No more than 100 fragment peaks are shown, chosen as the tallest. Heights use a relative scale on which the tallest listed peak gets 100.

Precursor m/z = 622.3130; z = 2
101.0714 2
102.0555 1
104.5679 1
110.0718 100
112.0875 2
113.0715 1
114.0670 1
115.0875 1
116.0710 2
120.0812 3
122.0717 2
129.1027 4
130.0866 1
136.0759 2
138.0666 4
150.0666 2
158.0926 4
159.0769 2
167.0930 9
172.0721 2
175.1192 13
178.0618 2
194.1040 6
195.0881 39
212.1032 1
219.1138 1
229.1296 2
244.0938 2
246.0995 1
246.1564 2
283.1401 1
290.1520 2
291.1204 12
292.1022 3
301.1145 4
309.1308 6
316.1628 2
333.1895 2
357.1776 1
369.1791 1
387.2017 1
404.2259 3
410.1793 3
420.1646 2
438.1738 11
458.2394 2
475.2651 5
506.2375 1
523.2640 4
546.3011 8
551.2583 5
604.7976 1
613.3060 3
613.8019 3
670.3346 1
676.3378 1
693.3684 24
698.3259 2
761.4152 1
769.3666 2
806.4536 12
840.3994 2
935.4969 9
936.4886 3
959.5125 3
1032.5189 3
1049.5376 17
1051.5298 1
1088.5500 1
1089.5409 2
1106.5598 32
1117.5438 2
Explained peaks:
- y1, 175.12
- y2, 246.16
- y3, 333.19
- y4, 404.23
- y5, 475.27
- y6, 546.30
- y7, 693.37
- y8, 806.45
- y9, 935.50
- y10, 1049.54
- y11, 1106.56
- b2, 195.09
- b3, 309.13
- b4, 438.17
- b5, 551.26
- b6, 698.33
- b7, 769.37
- b8, 840.40
- y1-NH3, 158.09
- y2-NH3, 229.13
- y3-NH3, 316.16
- y4-NH3, 387.20
- y5-NH3, 458.24
- y7-NH3, 676.34
- y10-NH3, 1032.52
- y11-H2O, 1088.55
- y11-NH3, 1089.54
- b3-H2O, 291.12
- b3-NH3, 292.10
- b4-H2O, 420.16
- a2, 167.09
- a4, 410.18
- a5, 523.26
- a6, 670.33
- p-H2O++, 613.31
- p-NH3++, 613.80
- int(AS), 159.08
- int(GN), 172.07
- int(FA), 219.11
- int(NE), 244.09
- int(FAA), 290.15
- int(GNE), 301.11
- int(NEI), 357.18
- imm. E, 102.06
- imm. H, 110.07
- imm. R-NH3, 112.09
- imm. F, 120.08
What it could be:
1. HGNEIFAAASAR (confidence 99%)
Modifications: none | Formula: C53H82N18O17 | Theoretical neutral mass: 1242.6105 Da | Share of listed intensity explained: 88% | Backbone bonds with an ion: 11 of 11 | Source protein: Homoserine dehydrogenase (L490_1718, A0ABR4RE89) | Position in protein: 111-122 | Observed mass: 1242.611 Da

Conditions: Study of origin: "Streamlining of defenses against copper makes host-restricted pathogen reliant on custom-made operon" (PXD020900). The sample was prepared from Bordetella bronchiseptica. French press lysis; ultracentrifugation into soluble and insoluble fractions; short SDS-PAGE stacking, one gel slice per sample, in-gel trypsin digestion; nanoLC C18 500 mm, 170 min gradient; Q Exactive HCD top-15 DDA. Sample conditions: material: cells; medium: Stainer-Scholte medium. Peptides were generated by digestion with trypsin. Spectra from Q Exactive.